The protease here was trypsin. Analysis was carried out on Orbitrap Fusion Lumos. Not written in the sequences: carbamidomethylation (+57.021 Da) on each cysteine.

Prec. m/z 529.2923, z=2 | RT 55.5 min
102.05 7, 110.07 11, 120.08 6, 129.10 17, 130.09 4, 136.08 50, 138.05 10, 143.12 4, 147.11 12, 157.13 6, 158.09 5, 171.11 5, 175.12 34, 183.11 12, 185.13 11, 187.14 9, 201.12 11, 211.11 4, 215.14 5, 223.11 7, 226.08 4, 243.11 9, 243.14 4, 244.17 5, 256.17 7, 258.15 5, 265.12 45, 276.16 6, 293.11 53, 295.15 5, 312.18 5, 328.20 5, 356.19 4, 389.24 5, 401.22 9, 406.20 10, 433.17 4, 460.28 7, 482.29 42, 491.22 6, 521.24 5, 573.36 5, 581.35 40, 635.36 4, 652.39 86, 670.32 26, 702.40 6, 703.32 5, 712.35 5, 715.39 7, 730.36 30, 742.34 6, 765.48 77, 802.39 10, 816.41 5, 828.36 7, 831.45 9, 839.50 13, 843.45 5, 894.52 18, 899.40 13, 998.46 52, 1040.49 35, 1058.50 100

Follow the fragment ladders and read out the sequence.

The precursor ion (m/z 529.2923, charge 2+) has a neutral mass of 1056.570 Da.

y series, read from the C-terminus, beginning at water plus a proton (19.018):
y1 175.12: +156.10 = R
y2 312.18: +137.06 = H
y4 482.29: +170.11 = a mass that would fit A + V, or G + L/I
y5 581.35: +99.06 = V
y6 652.39: +71.04 = A
y7 765.48: +113.09 = L/I
y8 894.52: +129.04 = E
Beyond the last y ion, up to the whole peptide (MH+): 163.06 = Y

From the N-terminus, the b series, with one proton (1.007) as its origin:
b2 293.11: +292.10 = a mass that would fit E + Y
b3 406.20: +113.09 = L/I

Result: YELAV[170.11]HR, incomplete where a mass is shown. L stands for leucine or isoleucine, which have the same mass.

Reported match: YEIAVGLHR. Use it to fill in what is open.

170.11: GL, 170.106 by calculation
Its calculated mass is 1056.572 Da, and the precursor gives 1056.570.

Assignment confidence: 0.99
Peak assignments:
110.07 immonium H
136.08 immonium Y
143.12 int. AV-28
157.13 int. IA-28
158.09 y1-17
171.11 int. AV
175.12 y1
185.13 int. IA
215.14 int. EI-28
243.14 int. EI
265.12 a2
293.11 b2
295.15 y2-17
312.18 y2
406.20 b3
482.29 y4
581.35 y5
635.36 y6-17
652.39 y6
765.48 y7
894.52 y8